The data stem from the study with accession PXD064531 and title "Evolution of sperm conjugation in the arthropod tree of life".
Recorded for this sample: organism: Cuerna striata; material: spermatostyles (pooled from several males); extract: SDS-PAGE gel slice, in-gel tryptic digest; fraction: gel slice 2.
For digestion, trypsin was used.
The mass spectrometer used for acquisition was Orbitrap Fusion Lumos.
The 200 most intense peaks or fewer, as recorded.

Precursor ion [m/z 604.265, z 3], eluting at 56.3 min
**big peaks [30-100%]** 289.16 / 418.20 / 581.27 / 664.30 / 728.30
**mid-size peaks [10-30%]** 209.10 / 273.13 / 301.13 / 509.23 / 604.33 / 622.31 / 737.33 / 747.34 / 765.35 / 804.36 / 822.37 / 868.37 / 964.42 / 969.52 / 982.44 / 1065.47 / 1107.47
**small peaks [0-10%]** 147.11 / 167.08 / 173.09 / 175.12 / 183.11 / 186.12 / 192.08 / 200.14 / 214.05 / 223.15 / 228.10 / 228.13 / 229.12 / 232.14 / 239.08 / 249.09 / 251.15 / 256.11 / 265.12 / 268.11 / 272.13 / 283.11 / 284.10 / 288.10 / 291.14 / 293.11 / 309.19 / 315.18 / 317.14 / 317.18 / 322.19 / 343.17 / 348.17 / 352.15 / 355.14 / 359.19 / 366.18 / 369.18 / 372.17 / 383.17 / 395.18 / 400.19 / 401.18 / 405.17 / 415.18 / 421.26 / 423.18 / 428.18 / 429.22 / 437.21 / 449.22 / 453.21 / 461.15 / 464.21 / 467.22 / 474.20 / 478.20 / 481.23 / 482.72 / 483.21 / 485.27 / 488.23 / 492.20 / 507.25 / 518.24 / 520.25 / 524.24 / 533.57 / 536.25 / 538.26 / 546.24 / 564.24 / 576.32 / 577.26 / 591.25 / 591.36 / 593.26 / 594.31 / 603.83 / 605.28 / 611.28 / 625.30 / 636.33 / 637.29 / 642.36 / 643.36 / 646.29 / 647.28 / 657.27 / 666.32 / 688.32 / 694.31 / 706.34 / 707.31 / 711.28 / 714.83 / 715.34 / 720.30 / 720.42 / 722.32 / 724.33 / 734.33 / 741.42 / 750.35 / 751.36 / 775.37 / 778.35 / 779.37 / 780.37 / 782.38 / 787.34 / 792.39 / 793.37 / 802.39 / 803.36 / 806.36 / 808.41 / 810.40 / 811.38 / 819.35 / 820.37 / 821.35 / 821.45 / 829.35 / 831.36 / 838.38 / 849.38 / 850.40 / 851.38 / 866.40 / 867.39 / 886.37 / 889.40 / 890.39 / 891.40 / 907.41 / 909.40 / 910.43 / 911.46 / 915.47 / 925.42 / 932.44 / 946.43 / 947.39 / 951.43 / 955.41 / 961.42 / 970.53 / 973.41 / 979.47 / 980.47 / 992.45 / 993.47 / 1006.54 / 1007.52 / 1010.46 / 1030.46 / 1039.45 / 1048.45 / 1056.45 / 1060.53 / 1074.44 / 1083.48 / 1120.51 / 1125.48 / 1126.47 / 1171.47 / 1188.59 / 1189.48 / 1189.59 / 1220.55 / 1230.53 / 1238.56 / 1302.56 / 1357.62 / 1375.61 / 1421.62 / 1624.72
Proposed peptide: NWAHIDTSGTM[Oxidation]YEGGR (0.99)
Mods: oxidation on M11
Calculated mass: 1809.7740 Da
Bond coverage: 14 of 15
Source protein: Cytosol aminopeptidase (g.23115, A0A1B6EK62)
Protein positions: 501-516
Measured neutral mass: 1809.773 Da
Stretches of unproven order: N1-W2
Matched peaks: 175.12 = y1 | 209.10 = internal-AH | 223.15 = internal-HI-28 | 229.12 = internal-ID | 232.14 = y2 | 249.09 = internal-TM[Oxidation] | 251.15 = internal-HI | 265.12 = internal-YE-28 | 272.13 = y3-17 | 273.13 = a2 | 284.10 = b2-17 | 289.16 = y3 | 291.14 = y5(2+) | 293.11 = internal-YE | 301.13 = b2 | 322.19 = internal-AHI | 355.14 = b3-17 | 366.18 = internal-HID | 369.18 = b6(2+) | 372.17 = b3 | 395.18 = internal-WAH | 400.19 = y4-18 | 415.18 = y7(2+) | 418.20 = y4 | 437.21 = internal-AHID | 467.22 = internal-HIDT | 478.20 = y9-18(2+) | 481.23 = a4 | 482.72 = b9-18(2+) | 483.21 = b9-17(2+) | 492.20 = b4-17 | 509.23 = b4 | 564.24 = y5-17 | 581.27 = y5 | 594.31 = a5 | 622.31 = b5 | 664.30 = y6-64 | 711.28 = y6-17 | 728.30 = y6 | 737.33 = b6 | 765.35 = y7-64 | 820.37 = b7-18 | 822.37 = y8-64 | 829.35 = y7 | 838.38 = b7 | 868.37 = y8-18 | 886.37 = y8 | 907.41 = b8-18 | 909.40 = y9-64 | 925.42 = b8 | 964.42 = b9-18 | 973.41 = y9 | 982.44 = b9 | 1010.46 = y10-64 | 1065.47 = b10-18 | 1083.48 = b10 | 1125.48 = y11-64 | 1126.47 = y11-64 M+1 | 1171.47 = y11-18 | 1189.48 = y11 | 1230.53 = b11 | 1238.56 = y12-64 | 1302.56 = y12 | 1421.62 = y13-18